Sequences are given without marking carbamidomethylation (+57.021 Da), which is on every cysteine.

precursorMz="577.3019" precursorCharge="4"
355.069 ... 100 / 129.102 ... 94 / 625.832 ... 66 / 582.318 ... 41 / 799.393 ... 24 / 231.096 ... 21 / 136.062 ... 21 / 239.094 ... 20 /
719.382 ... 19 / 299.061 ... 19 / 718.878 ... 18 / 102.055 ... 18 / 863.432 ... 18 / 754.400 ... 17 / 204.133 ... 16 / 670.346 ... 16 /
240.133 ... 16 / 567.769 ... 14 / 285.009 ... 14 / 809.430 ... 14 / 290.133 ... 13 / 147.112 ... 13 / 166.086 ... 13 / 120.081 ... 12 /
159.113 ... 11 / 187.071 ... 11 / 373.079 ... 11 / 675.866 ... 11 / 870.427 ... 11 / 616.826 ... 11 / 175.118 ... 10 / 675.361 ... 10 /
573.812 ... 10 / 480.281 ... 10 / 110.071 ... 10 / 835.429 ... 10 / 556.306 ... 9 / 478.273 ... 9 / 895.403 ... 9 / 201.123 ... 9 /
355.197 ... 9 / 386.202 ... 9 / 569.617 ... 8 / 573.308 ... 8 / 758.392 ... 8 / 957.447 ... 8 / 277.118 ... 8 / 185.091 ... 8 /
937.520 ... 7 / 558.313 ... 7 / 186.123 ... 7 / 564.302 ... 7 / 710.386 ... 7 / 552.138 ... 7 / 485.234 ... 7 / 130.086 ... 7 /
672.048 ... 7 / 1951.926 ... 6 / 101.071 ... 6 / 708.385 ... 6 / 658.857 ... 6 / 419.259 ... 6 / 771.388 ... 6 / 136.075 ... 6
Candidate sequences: {"KLGAGEGGEASVSPEKTSTTSKGK": 0.99}
PTMs: none | Chemical formula: C95H164N28O38 | Precursor error: +1.0 ppm | Protein's organism: Homo sapiens | Stretches of unproven order: K1-E6, P14-E15, S18-T20, S21-K22
Fragment annotation:
y1	147.112
y2	204.133
y4	419.259
y7	708.385
y8	809.430
y9	937.520
y11(2+)	582.318
y12(2+)	625.832
y13(2+)	675.361
y14(2+)	718.878
y15(2+)	754.400
b6	556.306
b8	670.346
b9	799.393
b10	870.427
b11	957.447
y1-H2O	129.102
y1-NH3	130.086
y2-H2O	186.123
y11-H2O(2+)	573.308
y11-NH3(2+)	573.812
y12-H2O(2+)	616.826
int. TST	290.133
int. PEK	355.197
imm E	102.055
y13(2+)+i	675.866
y14(2+)+i	719.382

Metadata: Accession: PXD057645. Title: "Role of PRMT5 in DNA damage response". Sample species: Homo sapiens. The digest was prepared with trypsin. Instrument: Orbitrap Exploris 240, HCD.